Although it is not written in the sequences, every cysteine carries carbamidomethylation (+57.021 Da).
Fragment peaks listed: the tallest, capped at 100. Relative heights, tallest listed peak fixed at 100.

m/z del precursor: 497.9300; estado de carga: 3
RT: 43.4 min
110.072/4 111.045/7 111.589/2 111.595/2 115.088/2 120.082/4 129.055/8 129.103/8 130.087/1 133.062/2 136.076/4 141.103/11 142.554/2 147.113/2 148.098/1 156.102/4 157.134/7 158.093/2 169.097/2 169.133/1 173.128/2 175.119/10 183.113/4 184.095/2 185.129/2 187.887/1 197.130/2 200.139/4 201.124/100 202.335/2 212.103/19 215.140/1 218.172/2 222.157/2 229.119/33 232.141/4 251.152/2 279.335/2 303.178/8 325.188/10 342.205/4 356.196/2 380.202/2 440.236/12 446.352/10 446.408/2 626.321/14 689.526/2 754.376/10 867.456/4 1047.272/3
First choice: DILAPN[Deamidated]LQWHAGR [90%] or DILAPNLQWHAGR at M+1 [5%]
Formula: C67H102N20O19; Calculated monoisotopic mass: 1490.7630 Da; Matched intensity: 64%; Source protein: Dynein axonemal assembly factor 5 (DNAAF5, Q86Y56); Residues: 656-668; Protein's organism: Homo sapiens; Measured neutral mass: 1490.768 Da; Order not fixed by the main ion series: D1-I2, A4-N6
Annotation, taking the likeliest candidate:
| m/z | ion |
|---|---|
| 110.072 | immonium H |
| 141.103 | AP-CO internal |
| 157.134 | LA-CO internal |
| 158.093 | y1-NH3 |
| 169.097 | AP internal |
| 175.119 | y1 |
| 185.129 | LA internal |
| 201.124 | a2 |
| 229.119 | b2 |
| 232.141 | y2 |
| 303.178 | y3 |
| 342.205 | b3 |
| 440.236 | y4 |
| 626.321 | y5 |
| 754.376 | y6 |
| 867.456 | y7 |

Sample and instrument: Derived from Homo sapiens. Digestion was done with trypsin. Note that fragmentation was by HCD.